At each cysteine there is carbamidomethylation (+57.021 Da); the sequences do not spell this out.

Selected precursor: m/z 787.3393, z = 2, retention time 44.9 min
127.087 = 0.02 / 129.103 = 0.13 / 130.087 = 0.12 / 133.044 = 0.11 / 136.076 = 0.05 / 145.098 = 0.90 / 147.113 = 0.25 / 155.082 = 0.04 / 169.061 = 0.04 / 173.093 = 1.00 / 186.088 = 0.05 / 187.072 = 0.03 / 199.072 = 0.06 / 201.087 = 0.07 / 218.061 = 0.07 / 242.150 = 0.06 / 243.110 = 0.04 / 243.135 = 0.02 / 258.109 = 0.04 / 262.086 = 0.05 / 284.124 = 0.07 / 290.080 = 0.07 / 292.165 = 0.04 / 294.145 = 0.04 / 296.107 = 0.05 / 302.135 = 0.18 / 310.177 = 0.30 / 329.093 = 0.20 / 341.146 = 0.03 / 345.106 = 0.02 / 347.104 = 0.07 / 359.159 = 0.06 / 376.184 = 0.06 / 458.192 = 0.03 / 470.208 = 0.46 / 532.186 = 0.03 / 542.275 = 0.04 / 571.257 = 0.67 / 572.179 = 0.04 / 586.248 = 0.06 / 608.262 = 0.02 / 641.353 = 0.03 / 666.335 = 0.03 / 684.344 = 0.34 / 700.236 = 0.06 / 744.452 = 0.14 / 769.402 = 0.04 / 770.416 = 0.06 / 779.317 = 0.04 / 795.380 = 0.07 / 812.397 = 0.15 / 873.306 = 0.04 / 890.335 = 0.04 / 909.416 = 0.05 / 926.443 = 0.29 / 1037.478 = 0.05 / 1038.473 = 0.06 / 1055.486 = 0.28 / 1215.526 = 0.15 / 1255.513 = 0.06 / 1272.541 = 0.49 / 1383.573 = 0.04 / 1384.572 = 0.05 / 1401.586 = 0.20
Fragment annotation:
ion	m/z
y1 +K	147.113
y2 +Y	310.177
y3 +C	470.208
y4 +T	571.257
y5 +L	684.344
y6 +Q	812.397
y7 +N	926.443
y8 +E	1055.486
y9 +C	1215.526
y9^2	608.262
y10 +G	1272.541
y11 +E	1401.586
b2 +TA	173.093
b3 +E	302.135
b4 +G	359.159
b8	890.335
y1-H2O	129.103
y1-NH3	130.087
y2-H2O	292.165
y5-H2O	666.335
y6-NH3	795.380
y7-NH3	909.416
y8-H2O	1037.478
y10-NH3	1255.513
y11-H2O	1383.573
b2-H2O	155.082
b3-H2O	284.124
b4-H2O	341.146
b8-NH3	873.306
a2	145.098
internal EG-H2O	169.061
internal EG	187.072
internal AE	201.087
internal GC	218.061
internal QL	242.150
internal NQ	243.110
internal AEG	258.109
internal TC	262.086
internal CE	290.080
internal EGC-H2O	329.093
internal EGC	347.104
internal CENQ	532.186
imm C(cam)	133.044
imm Y	136.076
y8-H2O isotope	1038.473
y11-H2O isotope	1384.572
Candidates, best first:
  TAEGCENQLTCYK (confidence 0.99)
Monoisotopic mass: 1572.6548 Da
Precursor mass error: +5.8 ppm
Explained intensity: 90%
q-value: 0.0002
Protein: Uncharacterized protein (NEMVEDRAFT_v1g240988, A7RVK1)
Position in protein: 218-230

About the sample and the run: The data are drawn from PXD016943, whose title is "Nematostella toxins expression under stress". Source organism: Nematostella vectensis. Three female polyps per tube frozen in liquid nitrogen, lysed in 8 M urea/400 mM ammonium bicarbonate, centrifuged, BCA assay; 10 µg protein analysed by LC-MS/MS on Q Exactive Plus, label-free quantification, technical triplicates. Experimental condition: material: whole polyps (3 females pooled); strain: North Carolina population; treatment: control (20 °C, normal conditions). Cleaved with trypsin. The fragments were produced by HCD.